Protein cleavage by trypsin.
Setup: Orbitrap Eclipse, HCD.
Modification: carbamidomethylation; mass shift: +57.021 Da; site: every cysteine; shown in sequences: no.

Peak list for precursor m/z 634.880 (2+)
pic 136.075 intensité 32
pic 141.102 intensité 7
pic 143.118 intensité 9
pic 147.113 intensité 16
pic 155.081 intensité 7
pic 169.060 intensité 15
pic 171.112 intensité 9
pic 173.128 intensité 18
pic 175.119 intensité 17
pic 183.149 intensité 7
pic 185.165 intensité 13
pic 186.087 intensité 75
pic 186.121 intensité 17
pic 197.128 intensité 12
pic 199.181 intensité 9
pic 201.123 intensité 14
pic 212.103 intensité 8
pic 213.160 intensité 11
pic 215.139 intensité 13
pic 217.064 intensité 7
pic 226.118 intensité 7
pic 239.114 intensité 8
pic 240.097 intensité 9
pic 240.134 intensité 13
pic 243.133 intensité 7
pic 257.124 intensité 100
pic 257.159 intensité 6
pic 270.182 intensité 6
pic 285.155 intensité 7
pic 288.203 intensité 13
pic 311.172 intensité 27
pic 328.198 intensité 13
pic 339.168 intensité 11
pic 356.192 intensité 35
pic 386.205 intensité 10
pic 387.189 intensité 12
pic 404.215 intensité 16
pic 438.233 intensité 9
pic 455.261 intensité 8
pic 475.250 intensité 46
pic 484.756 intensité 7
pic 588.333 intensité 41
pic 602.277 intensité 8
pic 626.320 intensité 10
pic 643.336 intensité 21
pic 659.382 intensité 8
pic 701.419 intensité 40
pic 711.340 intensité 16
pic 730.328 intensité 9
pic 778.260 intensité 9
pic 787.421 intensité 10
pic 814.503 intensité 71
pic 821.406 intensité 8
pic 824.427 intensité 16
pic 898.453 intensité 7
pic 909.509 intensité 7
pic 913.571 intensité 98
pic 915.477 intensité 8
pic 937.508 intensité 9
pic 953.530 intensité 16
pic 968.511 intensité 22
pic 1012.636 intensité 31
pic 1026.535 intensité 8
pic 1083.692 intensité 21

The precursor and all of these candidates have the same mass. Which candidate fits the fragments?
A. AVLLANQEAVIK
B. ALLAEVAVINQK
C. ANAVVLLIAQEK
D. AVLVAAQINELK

Selected: C, ANAVVLLIAQEK. Per candidate, the matched b and y ions number 2 for A, 1 for B, 12 for C and 2 for D.

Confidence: 99%
Peak labels:
* 143.118 = internal-AV-28
* 147.113 = y1
* 169.060 = b2-17
* 171.112 = internal-AV
* 185.165 = internal-VL-28
* 186.087 = b2
* 213.160 = internal-VL
* 239.114 = b3-18
* 240.097 = b3-17
* 257.124 = b3
* 270.182 = internal-AVV
* 285.155 = internal-NAV
* 328.198 = a4
* 339.168 = b4-17
* 356.192 = b4
* 386.205 = y3-18
* 387.189 = y3-17
* 404.215 = y3
* 438.233 = b5-17
* 455.261 = b5
* 475.250 = y4
* 588.333 = y5
* 701.419 = y6
* 814.503 = y7
* 913.571 = y8
* 1012.636 = y9